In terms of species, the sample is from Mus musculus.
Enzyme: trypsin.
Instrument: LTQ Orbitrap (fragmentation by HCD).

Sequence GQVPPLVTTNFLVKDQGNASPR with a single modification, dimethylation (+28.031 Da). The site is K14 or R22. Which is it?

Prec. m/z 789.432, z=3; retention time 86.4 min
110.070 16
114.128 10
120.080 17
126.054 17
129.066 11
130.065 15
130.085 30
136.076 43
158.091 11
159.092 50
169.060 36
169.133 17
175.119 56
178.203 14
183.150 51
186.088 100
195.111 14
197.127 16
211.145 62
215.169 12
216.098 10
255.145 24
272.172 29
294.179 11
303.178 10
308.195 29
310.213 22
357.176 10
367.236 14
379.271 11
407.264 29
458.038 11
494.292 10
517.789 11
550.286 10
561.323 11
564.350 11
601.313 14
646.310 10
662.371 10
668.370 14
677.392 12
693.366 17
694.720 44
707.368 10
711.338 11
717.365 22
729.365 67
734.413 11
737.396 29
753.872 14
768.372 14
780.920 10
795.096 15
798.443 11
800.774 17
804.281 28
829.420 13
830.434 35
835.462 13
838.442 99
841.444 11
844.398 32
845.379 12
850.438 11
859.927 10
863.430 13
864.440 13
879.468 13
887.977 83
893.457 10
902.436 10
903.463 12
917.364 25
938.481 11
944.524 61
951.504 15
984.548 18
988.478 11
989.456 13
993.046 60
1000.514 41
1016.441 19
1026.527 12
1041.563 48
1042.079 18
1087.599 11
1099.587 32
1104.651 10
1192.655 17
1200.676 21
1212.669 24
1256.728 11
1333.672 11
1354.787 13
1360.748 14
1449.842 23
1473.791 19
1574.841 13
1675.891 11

The evidence from y(1) at 175.119, y(7) at 729.365 and y(8) at 844.398 fits K14 and not R22. The modification sits at K14, so the peptide is GQVPPLVTTNFLVK(me2)DQGNASPR.

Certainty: 0.90
Interpreted peaks:
175.119	y(1)
272.172	y(2)
601.313	y(6)
729.365	y(7)
844.398	y(8)
1000.514	y(9)
1099.587	y(10)
1212.669	y(11)
1473.791	y(13)
737.396	y(13) 2+
1574.841	y(14)
1675.891	y(15)
838.442	y(15) 2+
887.977	y(16) 2+
944.524	y(17) 2+
993.046	y(18) 2+
1041.563	y(19) 2+
694.720	y(19) 3+
186.088	b(2)
255.145	y(2)-NH3
879.468	y(16)-NH3 2+
169.060	b(2)-NH3
1087.599	b(21)-H2O 2+
158.091	a(2)
169.133	internal VP-CO
183.150	internal PL-CO
197.127	internal VP
211.145	internal PL
216.098	internal TN
294.179	internal VPP
308.195	internal PPL
310.213	internal PLV
407.264	internal VPPL
120.080	imm. F